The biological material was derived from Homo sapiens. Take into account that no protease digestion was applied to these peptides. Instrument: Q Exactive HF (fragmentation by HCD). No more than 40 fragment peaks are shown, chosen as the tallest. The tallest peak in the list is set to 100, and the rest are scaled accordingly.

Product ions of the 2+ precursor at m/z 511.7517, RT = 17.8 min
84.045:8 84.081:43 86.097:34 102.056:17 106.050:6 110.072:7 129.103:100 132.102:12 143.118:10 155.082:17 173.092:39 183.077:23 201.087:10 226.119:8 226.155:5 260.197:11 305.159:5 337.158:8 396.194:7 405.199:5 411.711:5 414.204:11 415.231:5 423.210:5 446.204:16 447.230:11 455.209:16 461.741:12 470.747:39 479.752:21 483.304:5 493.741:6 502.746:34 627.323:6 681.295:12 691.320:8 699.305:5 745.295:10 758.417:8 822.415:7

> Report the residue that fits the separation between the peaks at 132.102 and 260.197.
For a gap of 128.095, the match is lysine (K), with residue mass 128.095.

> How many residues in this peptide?
The peptide has 9 residues.

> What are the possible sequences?
#1 EAGSRM(+15.99)DKL - high

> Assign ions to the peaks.
132.102	y(1)+
260.197	y(2)+
822.415	y(7)+
411.711	y(7)++
447.230	y(8)++
201.087	b(2)+
446.204	b(8)++
758.417	y(7)-CH4SO+
415.231	y(8)-CH4SO++
183.077	b(2)-H2O+
699.305	b(7)-CH4SO+
745.295	b(7)-H2O+
102.056	a(1)+
173.092	a(2)+
479.752	precursor-CH4SO++
502.746	precursor-H2O++
84.045	imm. E-H2O
84.081	imm. K-NH3
86.097	imm. L/I

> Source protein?
Catenin alpha-1 (CTNNA1, P35221), residues 751 to 759 (not unique: other genes encoding it, 1).

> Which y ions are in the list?
y1, y2, y7 and y8.

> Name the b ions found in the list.
b2 and b8.